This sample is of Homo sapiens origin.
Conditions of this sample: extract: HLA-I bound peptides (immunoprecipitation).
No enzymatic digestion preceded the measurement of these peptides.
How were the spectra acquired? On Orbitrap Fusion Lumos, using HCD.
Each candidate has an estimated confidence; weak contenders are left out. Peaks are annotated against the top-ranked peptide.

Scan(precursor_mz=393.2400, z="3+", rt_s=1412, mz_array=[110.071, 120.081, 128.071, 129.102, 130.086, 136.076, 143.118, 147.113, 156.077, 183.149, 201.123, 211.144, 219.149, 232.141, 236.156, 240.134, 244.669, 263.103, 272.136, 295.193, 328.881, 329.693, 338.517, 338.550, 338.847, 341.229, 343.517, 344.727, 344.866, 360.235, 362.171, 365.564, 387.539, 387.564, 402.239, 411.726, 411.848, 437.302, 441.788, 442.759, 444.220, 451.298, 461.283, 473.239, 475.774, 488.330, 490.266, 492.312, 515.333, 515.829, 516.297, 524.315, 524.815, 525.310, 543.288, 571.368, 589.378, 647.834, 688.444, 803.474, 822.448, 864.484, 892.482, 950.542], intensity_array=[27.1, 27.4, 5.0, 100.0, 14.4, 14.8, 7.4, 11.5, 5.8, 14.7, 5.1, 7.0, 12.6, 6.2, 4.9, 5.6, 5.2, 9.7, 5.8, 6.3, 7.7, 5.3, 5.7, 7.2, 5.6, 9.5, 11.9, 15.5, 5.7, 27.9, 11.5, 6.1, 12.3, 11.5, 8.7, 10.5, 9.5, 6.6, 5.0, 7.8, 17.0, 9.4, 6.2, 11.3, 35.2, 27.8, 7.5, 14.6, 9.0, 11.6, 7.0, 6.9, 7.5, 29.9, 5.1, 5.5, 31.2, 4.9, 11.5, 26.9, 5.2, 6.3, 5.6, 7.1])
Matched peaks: y1 +K (147.11) | y3 +GR (360.24) | y4 +K (488.33) | y4^2+ (244.67) | y5 +T (589.38) | y5^2+ (295.19) | y6 +V (688.44) | y6^2+ (344.73) | y7 +D (803.47) | y7^2+ (402.24) | y8 +F (950.54) | y8^2+ (475.77) | y9^2+ +V (525.31) | b4 (490.27) | y1-18 (129.10) | y1-17 (130.09) | y4-17^2+ (236.16) | y5-18 (571.37) | b2-17 (211.14) | b4-17 (473.24) | p-17^3+ (387.56) | int. VT (201.12) | int. FD (263.10) | int. VFD (362.17) | imm F (120.08)
Peptide call: KVFDVTKGRK (very high, 99%)
Mods: none; Calculated monoisotopic mass: 1176.6979 Da; Mass error: +0.2 ppm; Backbone bonds with an ion: 8 of 9; From protein: Membrane-associated progesterone receptor component 1 (PGRMC1, O00264); Residues the ladder does not order: G8-R9